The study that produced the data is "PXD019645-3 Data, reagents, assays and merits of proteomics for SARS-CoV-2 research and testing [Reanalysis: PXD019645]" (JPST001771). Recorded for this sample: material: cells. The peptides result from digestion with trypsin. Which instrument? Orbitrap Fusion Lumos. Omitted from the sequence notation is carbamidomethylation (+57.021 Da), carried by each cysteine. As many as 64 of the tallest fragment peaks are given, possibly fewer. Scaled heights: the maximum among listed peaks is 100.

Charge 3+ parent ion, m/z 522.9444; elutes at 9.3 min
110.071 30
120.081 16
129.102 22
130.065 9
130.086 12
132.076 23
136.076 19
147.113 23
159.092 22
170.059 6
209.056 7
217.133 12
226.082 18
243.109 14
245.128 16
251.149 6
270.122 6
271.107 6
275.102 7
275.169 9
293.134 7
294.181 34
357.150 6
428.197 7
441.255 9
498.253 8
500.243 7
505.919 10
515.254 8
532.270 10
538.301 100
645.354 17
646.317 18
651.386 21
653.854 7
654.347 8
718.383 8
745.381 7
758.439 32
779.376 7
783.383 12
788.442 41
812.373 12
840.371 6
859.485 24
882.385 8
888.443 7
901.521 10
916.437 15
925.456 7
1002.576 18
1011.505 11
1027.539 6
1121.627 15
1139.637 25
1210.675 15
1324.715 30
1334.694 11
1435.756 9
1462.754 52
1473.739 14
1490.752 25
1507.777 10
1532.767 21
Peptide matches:
1) NQNAHTIHLPFFK: high
Modified residues: none
Formula: C73H107N21O18
Theoretical neutral mass: 1565.8103 Da
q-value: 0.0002
Neutral mass: 1565.811 Da
What each peak is:
110.071 30 imm(H)
120.081 16 imm(F)
129.102 22 y_1-H2O
130.065 9 n/a
130.086 12 y_1-NH3
132.076 23 n/a
136.076 19 n/a
147.113 23 y_1
159.092 22 n/a
170.059 6 n/a
209.056 7 n/a
217.133 12 int. PF-CO
226.082 18 b_2-NH3
243.109 14 b_2
245.128 16 int. PF
251.149 6 int. IH
270.122 6 n/a
271.107 6 n/a
275.102 7 n/a
275.169 9 n/a
293.134 7 n/a
294.181 34 y_2
357.150 6 b_3
428.197 7 n/a
441.255 9 n/a
498.253 8 n/a
500.243 7 n/a
505.919 10 n/a
515.254 8 n/a
532.270 10 n/a
538.301 100 y_4
645.354 17 n/a
646.317 18 n/a
651.386 21 y_5
653.854 7 y_11-H2O++
654.347 8 y_11-NH3++
718.383 8 y_12-NH3++
745.381 7 n/a
758.439 32 n/a
779.376 7 b_7
783.383 12 n/a
788.442 41 y_6
812.373 12 n/a
840.371 6 n/a
859.485 24 n/a
882.385 8 n/a
888.443 7 a_8
901.521 10 y_7
916.437 15 b_8
925.456 7 n/a
1002.576 18 y_8
1011.505 11 b_9-H2O
1027.539 6 n/a
1121.627 15 y_9-H2O
1139.637 25 y_9
1210.675 15 y_10
1324.715 30 y_11
1334.694 11 n/a
1435.756 9 y_12-NH3
1462.754 52 n/a
1473.739 14 n/a
1490.752 25 n/a
1507.777 10 n/a
1532.767 21 n/a